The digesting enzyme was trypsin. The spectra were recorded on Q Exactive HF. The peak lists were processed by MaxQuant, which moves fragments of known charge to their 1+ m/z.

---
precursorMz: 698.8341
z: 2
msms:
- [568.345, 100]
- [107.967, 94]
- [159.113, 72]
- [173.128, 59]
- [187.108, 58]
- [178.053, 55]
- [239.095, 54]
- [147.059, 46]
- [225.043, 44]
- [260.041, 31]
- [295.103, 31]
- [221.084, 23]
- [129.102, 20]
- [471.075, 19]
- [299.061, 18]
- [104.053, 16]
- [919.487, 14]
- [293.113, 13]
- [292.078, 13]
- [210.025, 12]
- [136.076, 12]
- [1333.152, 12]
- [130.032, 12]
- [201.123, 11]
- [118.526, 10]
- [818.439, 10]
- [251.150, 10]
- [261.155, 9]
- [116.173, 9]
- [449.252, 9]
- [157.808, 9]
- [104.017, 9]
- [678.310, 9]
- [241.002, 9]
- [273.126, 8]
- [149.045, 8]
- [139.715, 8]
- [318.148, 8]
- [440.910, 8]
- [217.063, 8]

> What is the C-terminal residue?
Lysine (K)

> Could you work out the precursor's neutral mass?
A neutral mass of 1395.654 Da follows from (m/z − 1.00728) × 2.

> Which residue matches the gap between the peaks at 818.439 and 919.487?
gap=101.048; residue=threonine (T); residue mass=101.048

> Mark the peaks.
261.155 y2 +NK, 568.345 y5 +PPL, 818.439 y7 +YS, 919.487 y8 +T, 187.108 b2 +SV, 318.148 b3 +M, 129.102 y1-H2O, 159.113 a2, 104.053 M immonium, 136.076 Y immonium

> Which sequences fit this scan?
{"SVMC(cam)TYSPPLNK": "99%"}

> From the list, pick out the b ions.
b2 and b3.